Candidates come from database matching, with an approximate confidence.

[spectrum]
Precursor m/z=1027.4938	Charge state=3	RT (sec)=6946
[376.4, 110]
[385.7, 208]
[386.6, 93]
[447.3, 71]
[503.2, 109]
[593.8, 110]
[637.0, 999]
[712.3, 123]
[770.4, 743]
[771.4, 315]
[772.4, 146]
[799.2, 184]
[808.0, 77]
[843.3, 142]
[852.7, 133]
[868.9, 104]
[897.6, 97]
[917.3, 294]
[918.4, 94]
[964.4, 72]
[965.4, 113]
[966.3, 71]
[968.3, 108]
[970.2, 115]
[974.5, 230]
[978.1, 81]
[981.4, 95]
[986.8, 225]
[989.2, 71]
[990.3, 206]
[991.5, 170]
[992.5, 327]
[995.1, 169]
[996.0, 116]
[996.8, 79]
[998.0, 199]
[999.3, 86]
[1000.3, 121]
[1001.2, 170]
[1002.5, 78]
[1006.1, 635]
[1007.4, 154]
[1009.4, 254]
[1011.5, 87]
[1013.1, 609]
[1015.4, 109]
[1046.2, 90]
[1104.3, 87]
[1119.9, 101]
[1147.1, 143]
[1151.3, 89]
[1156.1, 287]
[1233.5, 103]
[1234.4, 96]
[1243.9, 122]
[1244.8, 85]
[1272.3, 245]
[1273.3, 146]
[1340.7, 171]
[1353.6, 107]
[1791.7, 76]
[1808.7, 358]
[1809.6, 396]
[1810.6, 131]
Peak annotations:
y1 376.4
y2 447.3
y5 770.4
y5 2+ 385.7
y6 917.3
y9 1272.3
y9 2+ 637.0
y15 2+ 989.2
y17 2+ 1119.9
b7 843.3
b8 990.3
b9 1104.3
b10 1233.5
b15 1808.7
b19 2+ 1156.1
b23 2+ 1353.6
b15-NH3 1791.7
b19-H2O 2+ 1147.1
b21-H2O 2+ 1243.9
a3 503.2
y7 or y16 2+ 1046.2
y5 isotope 771.4
y6 isotope 918.4
b10 isotope 1234.4
y9 isotope 1273.3
b15 isotope 1809.6
Call: (tmt)-TLSVAAAFNEDEDSEPEEM(ox)PPEAK(tmt) (fairly confident)
PTMs: a TMT 6/10/11-plex tag on the N-terminus, oxidation on M19 and a TMT 6/10/11-plex tag on K24 | Molecular formula: C126[13C]8H208N28[15N]2O50S | Share of listed intensity explained: 49% | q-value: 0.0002 | Protein's organism: Homo sapiens | Neutral mass: 3079.460 Da | Order taken from the database: T1-A7, D11-E15, P16-E18, P20-E22

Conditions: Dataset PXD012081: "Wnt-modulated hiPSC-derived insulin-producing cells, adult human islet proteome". Sample source (organism): Homo sapiens. Sample details: run type: fraction series; material: hiPSC-derived pancreatic endocrine cells and adult pancreatic islets (mixed in TMT pool); extract: basic pH reversed-phase peptide fraction. Enzyme: trypsin. Spectra were recorded on Orbitrap Fusion using CID fragmentation. Fragments were measured at unit resolution, so match them within 0.5 m/z.